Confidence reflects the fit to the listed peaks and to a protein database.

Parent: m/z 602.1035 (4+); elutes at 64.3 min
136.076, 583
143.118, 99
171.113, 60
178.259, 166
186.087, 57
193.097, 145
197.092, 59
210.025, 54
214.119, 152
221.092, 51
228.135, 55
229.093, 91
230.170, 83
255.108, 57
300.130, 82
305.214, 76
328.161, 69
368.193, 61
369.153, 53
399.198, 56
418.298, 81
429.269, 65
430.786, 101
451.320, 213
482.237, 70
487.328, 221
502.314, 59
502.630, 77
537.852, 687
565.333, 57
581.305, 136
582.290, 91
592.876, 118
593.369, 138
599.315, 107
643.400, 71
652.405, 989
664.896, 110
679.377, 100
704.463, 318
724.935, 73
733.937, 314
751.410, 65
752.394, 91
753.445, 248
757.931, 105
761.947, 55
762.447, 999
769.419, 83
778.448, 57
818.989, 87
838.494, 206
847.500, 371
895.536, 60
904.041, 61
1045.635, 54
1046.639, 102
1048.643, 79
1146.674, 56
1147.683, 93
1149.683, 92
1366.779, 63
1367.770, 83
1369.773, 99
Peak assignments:
mz,ion
451.320,y1 +K[+304.2071]
704.463,y4 +PGV
430.786,y5 2+ +R
487.328,y6 2+ +L
537.852,y7 2+ +T
652.405,y9 2+ +TQ
733.937,y10 2+ +Y
762.447,y11 2+ +G
818.989,y12 2+ +L
847.500,y13 2+ +G
565.333,y13 3+
904.041,y14 2+ +I
214.119,b2 +VN
328.161,b3 +N
399.198,b4 +A
599.315,b6 +SL
769.419,b8 +IG
592.876,y8-H2O 2+
593.369,y8-NH3 2+
643.400,y9-H2O 2+
724.935,y10-H2O 2+
753.445,y11-H2O 2+
838.494,y13-H2O 2+
895.536,y14-NH3 2+
197.092,b2-NH3
581.305,b6-H2O
582.290,b6-NH3
751.410,b8-H2O
752.394,b8-NH3
143.118,int. IG-CO
171.113,int. IG
186.087,int. NA
193.097,int. GY-CO
221.092,int. GY
228.135,int. GLG
229.093,int. NN
300.130,int. NNA
136.076,imm Y
305.214,intact tag
Matches:
1. VNNASLIGLGYTQTLRPGVK[+304.2071] (near certain, 99%)
Chemical formula: C101[13C]7H182N28[15N]2O31
Theoretical neutral mass: 2404.3763 Da
Explained intensity: 79%
Bonds covered: 14 of 19
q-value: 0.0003
Source protein: Non-selective voltage-gated ion channel VDAC3 (Vdac3, Q60931)
Taxon: Mus musculus
Neutral mass: 2404.385 Da
Residues whose order the peaks leave open: V1-N2, S5-L6, T12-Q13, P17-V19

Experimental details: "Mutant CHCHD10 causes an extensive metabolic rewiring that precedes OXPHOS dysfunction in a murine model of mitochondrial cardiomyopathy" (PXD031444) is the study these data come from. organism=Mus musculus. Experimental condition: material: heart. Digestion enzyme: trypsin. Instrument = Orbitrap Fusion Lumos; fragmentation = HCD.